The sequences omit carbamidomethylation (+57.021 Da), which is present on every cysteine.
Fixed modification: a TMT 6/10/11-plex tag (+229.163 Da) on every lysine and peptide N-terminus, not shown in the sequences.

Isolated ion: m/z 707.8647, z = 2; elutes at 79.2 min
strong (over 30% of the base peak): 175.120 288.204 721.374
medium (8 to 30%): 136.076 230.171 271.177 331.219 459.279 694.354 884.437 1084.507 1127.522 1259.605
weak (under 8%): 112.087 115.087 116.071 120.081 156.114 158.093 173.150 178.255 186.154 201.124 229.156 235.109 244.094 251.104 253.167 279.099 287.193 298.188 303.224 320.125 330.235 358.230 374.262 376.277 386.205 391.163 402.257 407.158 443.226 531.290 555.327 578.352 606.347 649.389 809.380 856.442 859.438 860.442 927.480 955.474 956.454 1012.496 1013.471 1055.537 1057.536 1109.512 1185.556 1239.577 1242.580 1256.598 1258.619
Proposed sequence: TAGFDYAGDLR [99%]
Calculated monoisotopic mass: 1413.7091 Da
Error: +4.0 ppm
Matched intensity: 81%
From protein: Arylsulfotransferase (Dhaf_0171, B8FZF6)
Protein positions: 153-163
Organism: Desulfitobacterium hafniense
Residues whose order the peaks leave open: none
Ions assigned:
- y_2, 288.204
- b_5, 721.374
- y_1, 175.120
- b_9, 1127.522
- y_6, 694.354
- whole tag, 230.171
- b_1, 331.219
- Y immonium, 136.076
- y_2-NH3, 271.177
- b_6, 884.437
- b_3, 459.279
- y_10, 1084.507
- a_1, 303.224
- y_1-NH3, 158.093
- b_2, 402.257
- b_4, 606.347
- y_9, 1013.471
- b_7, 955.474
- a_4, 578.352
- a_6, 856.442
- a_2, 374.262
- b_8, 1012.496
- F immonium, 120.081
- int DYAG, 407.158
- int AGD, 244.094
- int GFD, 320.125
- int DY-CO, 251.104
- int AGFD, 391.163
- y_5, 531.290
- y_7, 809.380
- R-NH3 immonium, 112.087
- y_4-NH3, 443.226
- int YA, 235.109
- y_8, 956.454
- b_9-H2O, 1109.512
- y_3-NH3, 386.205
- a_7, 927.480
- int DY, 279.099

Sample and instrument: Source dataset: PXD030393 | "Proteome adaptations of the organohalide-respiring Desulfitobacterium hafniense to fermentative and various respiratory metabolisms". Organism: Desulfitobacterium hafniense DCB-2. Recorded for this sample: strain: DCB-2; material: cells; extract: OFF-Gel peptide fraction; fraction: 01. Protein cleavage by trypsin. Instrument: Orbitrap Fusion Lumos (fragmentation by HCD).